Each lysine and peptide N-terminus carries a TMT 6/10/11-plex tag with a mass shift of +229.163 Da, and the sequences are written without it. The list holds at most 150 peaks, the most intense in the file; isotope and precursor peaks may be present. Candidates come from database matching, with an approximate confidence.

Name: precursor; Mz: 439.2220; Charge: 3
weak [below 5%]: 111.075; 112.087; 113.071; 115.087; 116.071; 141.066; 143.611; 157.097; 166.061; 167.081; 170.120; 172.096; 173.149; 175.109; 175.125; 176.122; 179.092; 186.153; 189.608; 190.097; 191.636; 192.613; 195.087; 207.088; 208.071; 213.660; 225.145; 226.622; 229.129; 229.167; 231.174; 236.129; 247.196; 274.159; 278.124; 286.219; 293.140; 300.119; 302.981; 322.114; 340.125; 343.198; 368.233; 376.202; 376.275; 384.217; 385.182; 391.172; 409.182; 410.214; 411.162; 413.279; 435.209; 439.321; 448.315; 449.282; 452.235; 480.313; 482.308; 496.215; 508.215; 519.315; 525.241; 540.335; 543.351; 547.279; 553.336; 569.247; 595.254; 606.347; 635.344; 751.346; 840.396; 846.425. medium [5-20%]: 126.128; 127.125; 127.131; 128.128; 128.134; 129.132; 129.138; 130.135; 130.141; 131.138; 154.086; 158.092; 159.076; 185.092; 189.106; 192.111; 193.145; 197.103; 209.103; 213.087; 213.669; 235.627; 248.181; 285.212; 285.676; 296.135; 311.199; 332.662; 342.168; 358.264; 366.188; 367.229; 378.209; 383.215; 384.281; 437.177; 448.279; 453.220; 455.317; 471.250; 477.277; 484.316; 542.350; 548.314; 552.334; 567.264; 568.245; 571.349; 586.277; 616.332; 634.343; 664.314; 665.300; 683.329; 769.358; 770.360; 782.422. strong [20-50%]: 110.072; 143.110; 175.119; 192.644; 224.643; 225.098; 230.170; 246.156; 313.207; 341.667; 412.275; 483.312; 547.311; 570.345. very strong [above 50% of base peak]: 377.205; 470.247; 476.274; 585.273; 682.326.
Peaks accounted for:
110.072 → H immonium
111.075 → H immonium iso1
112.087 → R-NH3 immonium
126.128 → reporter ion
127.125 → reporter ion
127.131 → reporter ion
128.128 → reporter ion
128.134 → reporter ion
129.132 → reporter ion
129.138 → reporter ion
130.135 → reporter ion
130.141 → reporter ion
131.138 → reporter ion
141.066 → int(AS-H2O)
157.097 → int(SP-CO)
158.092 → y1-NH3
159.076 → int(AS)
167.081 → int(SP-H2O)
175.119 → y1
176.122 → y1 iso1
185.092 → int(SP)
192.111 → y3++
192.613 → y3++ iso1
197.103 → int(SH-CO)
207.088 → int(SH-H2O)
209.103 → int(HA)
213.087 → int(PD)
225.098 → int(SH)
226.622 → y4-H2O++
229.129 → y2-NH3
230.170 → whole tag
231.174 → whole tag iso1
235.627 → y4++
236.129 → y4++ iso1
246.156 → y2
278.124 → int(SHA-H2O)
293.140 → y5++
296.135 → int(SHA)
300.119 → int(SPD)
322.114 → int(DSH-H2O)
332.662 → y6-H2O++
340.125 → int(DSH)
341.667 → y6++
342.168 → y6++ iso1
366.188 → y3-NH3
377.205 → b1
378.209 → b1 iso1
383.215 → y3
384.217 → y3 iso1
385.182 → y7++
411.162 → int(DSHA)
412.275 → b2-CH4SO
413.279 → b2-CH4SO iso1
437.177 → int(PDSH)
448.279 → a2
449.282 → a2 iso1
452.235 → y4-H2O
453.220 → y4-NH3
470.247 → y4
471.250 → y4 iso1
476.274 → b2
477.277 → b2 iso1
483.312 → b3-CH4SO
484.316 → b3-CH4SO iso1
508.215 → int(PDSHA)
519.315 → a3
547.311 → b3
548.314 → b3 iso1
567.264 → y5-H2O
568.245 → y5-NH3
569.247 → y5-NH3 iso1
570.345 → b4-CH4SO
571.349 → b4-CH4SO iso1
585.273 → y5
586.277 → y5 iso1
606.347 → a4
616.332 → b4-H2O
634.343 → b4
635.344 → b4 iso1
664.314 → y6-H2O
665.300 → y6-NH3
682.326 → y6
683.329 → y6 iso1
751.346 → y7-H2O
769.358 → y7
770.360 → y7 iso1
782.422 → b6-CH4SO
840.396 → y8
846.425 → b6
Suggested sequence: M(+15.99)VASPDSHAR (99%)
Mods: oxidation on M1
Precursor mass error: -8.5 ppm
Explained intensity: 77%
Backbone bonds with an ion: 9 of 9
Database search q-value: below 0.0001
Protein's organism: Equus caballus
Residues the ladder does not order: none

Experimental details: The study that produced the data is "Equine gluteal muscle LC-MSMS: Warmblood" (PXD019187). Sample from Equus caballus. The sample: strain: Warmblood; material: gluteus medius muscle; mixed groups: myofibrillar myopathy and control horses in one TMT10 set; extract: RIPA buffer protein extract, tryptic peptides. The sample was digested using trypsin. Analysis was carried out on Q Exactive HF.